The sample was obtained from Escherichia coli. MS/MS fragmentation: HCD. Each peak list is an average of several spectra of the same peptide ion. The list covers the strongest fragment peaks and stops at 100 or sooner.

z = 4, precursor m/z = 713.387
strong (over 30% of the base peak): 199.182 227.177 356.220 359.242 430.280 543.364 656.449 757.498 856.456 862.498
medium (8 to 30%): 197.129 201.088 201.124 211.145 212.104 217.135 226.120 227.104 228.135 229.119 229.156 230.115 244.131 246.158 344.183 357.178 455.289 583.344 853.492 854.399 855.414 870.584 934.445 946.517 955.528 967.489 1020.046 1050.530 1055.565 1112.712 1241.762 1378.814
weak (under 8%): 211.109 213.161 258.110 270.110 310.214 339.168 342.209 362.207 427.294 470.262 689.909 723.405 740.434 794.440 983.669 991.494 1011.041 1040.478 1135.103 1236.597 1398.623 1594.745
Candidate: IIEVQGTAEGEPFTHEELLTLLALAR
Conf.: firm
Mods: none; Formula: C128H208N32O41; Explained intensity: 78%; Order not shown by the fragments: G6-T7, G10-E11, P12-F13, A25-R26
Interpreted peaks:
430.28,y4
543.36,y5
199.18,a2
757.50,y7
862.50,y15 2+
227.18,b2
356.22,b3
656.45,y6
359.24,y3
955.53,y17 2+
230.12,int GTA
201.12,int EV-CO
246.16,y2
1241.76,y11
870.58,y8
455.29,b4
583.34,b5
228.14,int VQ
227.10,int EP
1112.71,y10
853.49,y15-H2O 2+
201.09,int AE
229.12,int EV
1378.81,y12
1055.57,y19 2+
1020.05,y18 2+
212.10,int GTA-H2O
934.45,b17 2+
357.18,int EVQ
946.52,y17-H2O 2+
723.41,b7-H2O
211.11,int EV-H2O
339.17,int EVQ-H2O
342.21,int IEV
689.91,y12 2+
983.67,y9
470.26,int IEVQ
740.43,y13 2+
1011.04,y18-H2O 2+
258.11,int AEG
794.44,b8-H2O
427.29,a4